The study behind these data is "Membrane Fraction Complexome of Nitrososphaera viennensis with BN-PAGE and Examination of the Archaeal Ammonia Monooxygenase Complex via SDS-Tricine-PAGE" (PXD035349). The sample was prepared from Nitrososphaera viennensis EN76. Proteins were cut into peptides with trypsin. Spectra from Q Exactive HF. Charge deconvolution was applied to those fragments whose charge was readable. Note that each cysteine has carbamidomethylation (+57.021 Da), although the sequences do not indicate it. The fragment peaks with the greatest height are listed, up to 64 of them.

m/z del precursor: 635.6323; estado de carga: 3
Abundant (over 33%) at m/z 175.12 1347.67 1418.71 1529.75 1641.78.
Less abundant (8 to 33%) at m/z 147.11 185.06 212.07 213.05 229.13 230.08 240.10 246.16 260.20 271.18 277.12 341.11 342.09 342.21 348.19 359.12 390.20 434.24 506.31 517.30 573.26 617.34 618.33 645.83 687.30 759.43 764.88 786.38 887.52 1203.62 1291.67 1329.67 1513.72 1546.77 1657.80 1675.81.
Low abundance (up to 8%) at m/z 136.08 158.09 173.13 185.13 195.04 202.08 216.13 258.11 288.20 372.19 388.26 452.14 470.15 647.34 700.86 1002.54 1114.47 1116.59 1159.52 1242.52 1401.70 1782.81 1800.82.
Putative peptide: DNEQAGSSNDKIEEQLK
P(correct): 99%
Theoretical neutral mass: 1903.8759 Da
Precursor error: -0.4 ppm
Matched intensity: 58%
Bond coverage: 14 of 16
Protein: Regulatory protein, ArsR (NVIE_004970, A0A060HN93)
Protein's organism: Nitrososphaera viennensis
Residues the ladder does not order: D1-N2, I12-E13
Matched peaks: [(147.11, "y1"), (260.20, "y2"), (388.26, "y3"), (517.30, "y4"), (759.43, "y6"), (887.52, "y7"), (1002.54, "y8"), (1116.59, "y9"), (1203.62, "y10"), (645.83, "y11^2"), (1347.67, "y12"), (1418.71, "y13"), (1546.77, "y14"), (1675.81, "y15"), (230.08, "b2"), (359.12, "b3"), (1329.67, "y12-H2O"), (1401.70, "y13-NH3"), (700.86, "y13-H2O^2"), (1529.75, "y14-NH3"), (764.88, "y14-H2O^2"), (1657.80, "y15-H2O"), (212.07, "b2-H2O"), (213.05, "b2-NH3"), (341.11, "b3-H2O"), (342.09, "b3-NH3"), (470.15, "b4-NH3"), (1242.52, "b12-NH3"), (202.08, "a2"), (240.10, "internal EQ-H2O"), (258.11, "internal EQ")]